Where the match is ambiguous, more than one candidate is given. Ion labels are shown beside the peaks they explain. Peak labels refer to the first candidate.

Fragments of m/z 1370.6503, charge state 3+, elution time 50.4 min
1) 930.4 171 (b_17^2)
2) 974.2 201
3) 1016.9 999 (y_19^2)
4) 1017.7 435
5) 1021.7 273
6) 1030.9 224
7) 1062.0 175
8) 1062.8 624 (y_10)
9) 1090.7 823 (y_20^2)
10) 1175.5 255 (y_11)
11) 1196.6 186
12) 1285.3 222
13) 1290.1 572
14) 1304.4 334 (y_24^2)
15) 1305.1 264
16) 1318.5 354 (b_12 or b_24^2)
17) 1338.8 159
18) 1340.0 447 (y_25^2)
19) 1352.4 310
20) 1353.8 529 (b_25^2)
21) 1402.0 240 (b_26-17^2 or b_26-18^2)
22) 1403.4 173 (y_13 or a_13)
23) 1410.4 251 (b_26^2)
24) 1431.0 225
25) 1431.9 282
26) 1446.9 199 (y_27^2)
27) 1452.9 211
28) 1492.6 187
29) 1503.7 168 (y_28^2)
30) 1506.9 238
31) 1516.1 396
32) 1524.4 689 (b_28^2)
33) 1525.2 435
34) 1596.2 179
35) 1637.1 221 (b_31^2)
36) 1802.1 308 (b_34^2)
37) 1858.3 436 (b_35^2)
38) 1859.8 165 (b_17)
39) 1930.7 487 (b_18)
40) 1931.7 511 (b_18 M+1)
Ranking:
  M[Oxidation]AHEFGNDGEITIANNEAFPADQM[Oxidation]ALDIGPASIELFTK (prob. 90%)
Mods: oxidation on M1 and oxidation on M24
Calculated mass: 4108.9034 Da
Explained intensity: 62%
Bond coverage: 14 of 37
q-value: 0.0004
Source protein: Phosphoglycerate kinase (pgk, A0A2T5IN96)
Location: 270-307
Observed mass: 4108.929 Da
Order not shown by the fragments: M1-E10, T12-I13, N15-E17, P20-A25, G29-A31, S32-E34, F36-K38

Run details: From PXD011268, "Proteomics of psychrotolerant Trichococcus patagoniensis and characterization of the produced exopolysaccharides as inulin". Sample organism: Trichococcus patagoniensis. Sample conditions: strain: DSM 18806T; material: cells; treatment: growth at 30 °C; extract: French press lysate, in-gel tryptic digest; fraction: gel slice b. The enzyme used for digestion was trypsin. The instrument was LTQ Orbitrap, and the fragmentation method was CID. Fragment masses are of low resolution, good to about 0.5 m/z.